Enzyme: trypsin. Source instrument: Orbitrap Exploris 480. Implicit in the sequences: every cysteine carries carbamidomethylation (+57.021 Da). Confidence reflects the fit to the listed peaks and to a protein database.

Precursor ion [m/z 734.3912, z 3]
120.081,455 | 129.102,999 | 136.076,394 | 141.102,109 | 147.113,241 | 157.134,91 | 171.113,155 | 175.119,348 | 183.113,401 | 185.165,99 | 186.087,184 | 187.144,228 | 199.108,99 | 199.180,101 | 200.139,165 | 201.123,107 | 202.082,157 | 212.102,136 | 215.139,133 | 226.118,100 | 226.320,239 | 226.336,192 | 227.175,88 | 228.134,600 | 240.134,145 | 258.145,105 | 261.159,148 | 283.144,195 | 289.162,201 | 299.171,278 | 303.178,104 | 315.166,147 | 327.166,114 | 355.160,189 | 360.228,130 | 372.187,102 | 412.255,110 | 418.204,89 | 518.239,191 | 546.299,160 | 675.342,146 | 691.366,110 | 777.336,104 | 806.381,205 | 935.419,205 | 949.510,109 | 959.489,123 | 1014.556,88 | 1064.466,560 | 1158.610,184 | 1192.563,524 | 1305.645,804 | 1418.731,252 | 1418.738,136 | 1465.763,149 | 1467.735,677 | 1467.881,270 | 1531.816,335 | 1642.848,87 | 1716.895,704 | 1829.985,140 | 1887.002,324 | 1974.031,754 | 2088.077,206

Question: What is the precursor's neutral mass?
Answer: The calculation (m/z − 1.00728) × 3 returns 2200.152 Da.

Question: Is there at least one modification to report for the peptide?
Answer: None.

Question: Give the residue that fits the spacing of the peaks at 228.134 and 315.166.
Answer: The difference is 87.032, which corresponds to serine (S), residue mass 87.032.

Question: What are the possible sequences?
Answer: LNSGLGQLILKEEMEKENR (confidence 99%)

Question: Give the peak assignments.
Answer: 175.119: y1+, 289.162: y2+, 418.204: y3+, 546.299: y4+, 675.342: y5+, 806.381: y6+, 935.419: y7+, 1064.466: y8+, 1192.563: y9+, 1305.645: y10+, 1418.731: y11+, 1531.816: y12+, 1716.895: y14+, 1829.985: y15+, 1887.002: y16+, 1974.031: y17+, 2088.077: y18+, 228.134: b2+, 315.166: b3+, 372.187: b4+, 1642.848: y13-NH3+, 355.160: b4-NH3+, 200.139: a2+, 171.113: int(GL), 186.087: int(GQ), 199.180: int(LI-CO), 202.082: int(NS), 227.175: int(LI), 240.134: int(KE-H2O), 258.145: int(KE), 299.171: int(LGQ), 412.255: int(LGQL)

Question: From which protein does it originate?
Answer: Actin-binding LIM protein 1 (Ablim1, A0A8I5Y6A1), residues 721 to 739 (other genes whose proteins hold it: 1).

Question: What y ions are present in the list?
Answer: y1, y2, y3, y4, y5, y6, y7, y8, y9, y10, y11, y12, y14, y15, y16, y17 and y18.